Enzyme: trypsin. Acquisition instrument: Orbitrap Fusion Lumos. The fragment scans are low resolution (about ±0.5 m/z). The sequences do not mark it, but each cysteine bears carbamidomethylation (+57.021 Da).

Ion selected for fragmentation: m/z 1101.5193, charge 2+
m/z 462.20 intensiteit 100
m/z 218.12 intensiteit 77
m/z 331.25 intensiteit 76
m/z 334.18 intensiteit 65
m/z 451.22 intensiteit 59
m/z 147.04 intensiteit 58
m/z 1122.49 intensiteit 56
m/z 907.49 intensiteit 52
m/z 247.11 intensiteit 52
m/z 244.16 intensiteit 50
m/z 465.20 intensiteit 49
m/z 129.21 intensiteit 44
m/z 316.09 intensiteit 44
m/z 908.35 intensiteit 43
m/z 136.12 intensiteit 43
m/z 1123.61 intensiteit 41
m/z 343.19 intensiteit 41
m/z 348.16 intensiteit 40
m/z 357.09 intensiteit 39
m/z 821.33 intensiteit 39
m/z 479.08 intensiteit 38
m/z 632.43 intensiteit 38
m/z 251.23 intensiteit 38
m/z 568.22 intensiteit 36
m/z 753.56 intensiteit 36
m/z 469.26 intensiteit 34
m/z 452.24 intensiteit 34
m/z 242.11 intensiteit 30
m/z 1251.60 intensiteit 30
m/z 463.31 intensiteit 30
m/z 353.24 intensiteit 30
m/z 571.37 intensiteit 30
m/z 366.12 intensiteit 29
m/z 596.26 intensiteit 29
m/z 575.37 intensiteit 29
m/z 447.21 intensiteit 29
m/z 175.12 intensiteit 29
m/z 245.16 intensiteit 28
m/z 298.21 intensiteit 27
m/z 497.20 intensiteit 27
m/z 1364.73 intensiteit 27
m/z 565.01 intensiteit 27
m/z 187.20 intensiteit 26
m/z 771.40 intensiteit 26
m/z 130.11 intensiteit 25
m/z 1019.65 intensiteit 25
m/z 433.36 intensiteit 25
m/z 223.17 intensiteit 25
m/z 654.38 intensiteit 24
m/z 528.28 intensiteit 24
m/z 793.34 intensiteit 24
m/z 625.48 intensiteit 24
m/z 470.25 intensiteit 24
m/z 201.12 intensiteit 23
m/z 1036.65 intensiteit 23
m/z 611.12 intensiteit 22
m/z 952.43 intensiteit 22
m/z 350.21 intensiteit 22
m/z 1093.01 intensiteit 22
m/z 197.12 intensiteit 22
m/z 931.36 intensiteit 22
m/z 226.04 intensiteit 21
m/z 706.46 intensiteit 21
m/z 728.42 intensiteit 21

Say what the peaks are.
y_1	147.04
y_2	218.12
y_3	331.25
y_4	462.20
y_5	575.37
y_6	706.46
y_7	793.34
y_9	907.49
y_11	1122.49
b_2	247.11
b_3	334.18
b_4	497.20
b_5	596.26
b_8	952.43
y_1-H2O	129.21
y_2-NH3	201.12
b_3-H2O	316.09
b_4-H2O	479.08
b_7-H2O	821.33
imm Y	136.12
y_4 M+1	463.31
y_11 M+1	1123.61

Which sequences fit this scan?
MDSYVDQLQSQGGSMIMLAK (prob. 0.99)

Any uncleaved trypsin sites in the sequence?
Missed sites: 0.